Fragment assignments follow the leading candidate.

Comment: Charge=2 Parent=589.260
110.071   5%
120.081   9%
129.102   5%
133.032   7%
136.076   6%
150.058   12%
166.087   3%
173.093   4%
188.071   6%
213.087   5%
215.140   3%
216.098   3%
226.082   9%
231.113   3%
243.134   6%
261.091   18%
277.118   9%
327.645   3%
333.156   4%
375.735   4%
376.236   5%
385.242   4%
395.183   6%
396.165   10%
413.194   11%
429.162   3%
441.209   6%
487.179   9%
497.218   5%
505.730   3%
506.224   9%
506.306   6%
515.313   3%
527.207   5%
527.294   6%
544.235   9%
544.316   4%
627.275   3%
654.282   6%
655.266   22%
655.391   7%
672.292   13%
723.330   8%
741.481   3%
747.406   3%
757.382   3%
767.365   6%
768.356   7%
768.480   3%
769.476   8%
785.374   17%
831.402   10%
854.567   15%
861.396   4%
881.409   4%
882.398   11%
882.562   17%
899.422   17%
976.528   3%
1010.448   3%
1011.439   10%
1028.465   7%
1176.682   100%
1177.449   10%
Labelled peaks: 150.058 y1, 506.224 y4, 413.194 b3, 544.235 b4, 672.292 b5, 785.374 b6, 899.422 b7, 1028.465 b8, 261.091 y2-H2O, 395.183 b3-H2O, 396.165 b3-NH3, 527.207 b4-NH3, 654.282 b5-H2O, 655.266 b5-NH3, 327.645 b5-H2O²⁺, 767.365 b6-H2O, 768.356 b6-NH3, 881.409 b7-H2O, 882.398 b7-NH3, 441.209 b7-H2O²⁺, 1010.448 b8-H2O, 1011.439 b8-NH3, 505.730 b8-H2O²⁺, 757.382 a6, 110.071 immonium H, 120.081 immonium F
Best candidate: QFHMQLNEM, probability 0.99
Mods: none | Molecular formula: C50H76N14O15S2 | Calculated mass: 1176.5056 Da | Intensity explained: 42% | Backbone bonds with an ion: 6 of 8 | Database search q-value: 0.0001

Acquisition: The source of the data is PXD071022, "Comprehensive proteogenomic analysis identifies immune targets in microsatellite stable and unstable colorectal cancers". The sample was sourced from Homo sapiens. Conditions of this sample: material: primary tumor tissue (sigmoid colon); clinical group: colon adenocarcinoma; extract: HLA class I peptides (W6/32 immunoprecipitation). The peptides under study were measured in the absence of a protease digestion step. Mass spectrometer used: Orbitrap Ascend.